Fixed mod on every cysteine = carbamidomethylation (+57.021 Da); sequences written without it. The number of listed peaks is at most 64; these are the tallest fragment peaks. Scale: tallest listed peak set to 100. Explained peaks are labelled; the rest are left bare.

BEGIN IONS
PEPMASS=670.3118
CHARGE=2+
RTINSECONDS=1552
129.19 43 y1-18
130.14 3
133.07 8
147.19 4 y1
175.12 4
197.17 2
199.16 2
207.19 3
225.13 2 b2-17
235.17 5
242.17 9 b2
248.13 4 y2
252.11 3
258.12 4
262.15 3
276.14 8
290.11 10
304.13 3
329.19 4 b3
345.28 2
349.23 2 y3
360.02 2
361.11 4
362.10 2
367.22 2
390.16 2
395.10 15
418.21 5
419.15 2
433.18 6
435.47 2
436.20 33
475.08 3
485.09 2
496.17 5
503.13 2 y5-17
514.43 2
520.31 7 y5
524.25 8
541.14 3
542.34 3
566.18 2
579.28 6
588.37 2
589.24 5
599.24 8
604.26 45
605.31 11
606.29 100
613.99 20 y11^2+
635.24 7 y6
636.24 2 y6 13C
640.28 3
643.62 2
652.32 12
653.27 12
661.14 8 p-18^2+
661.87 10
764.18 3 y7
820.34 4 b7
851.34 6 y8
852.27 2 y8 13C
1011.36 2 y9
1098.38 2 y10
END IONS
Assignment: LKSCSEDGNTTK
Match confidence: 99%
Mods: only the fixed ones
Mass error: +0.4 ppm
Matched intensity: 26%
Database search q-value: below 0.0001
Precursor neutral mass: 1338.609 Da
Residues the ladder does not order: G8-N9

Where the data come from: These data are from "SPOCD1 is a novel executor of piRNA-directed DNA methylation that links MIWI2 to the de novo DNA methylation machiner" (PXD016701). organism=Mus musculus. Sample conditions: material: foetal testis; time: embryonic day 16.5; genotype: wild type; treatment: benzonase; extract: anti-HA immunoprecipitation. The protein sample was treated with trypsin for digestion. MS/MS on Orbitrap Fusion Lumos, fragmentation by HCD. Fragments were measured at unit resolution, so match them within 0.5 m/z.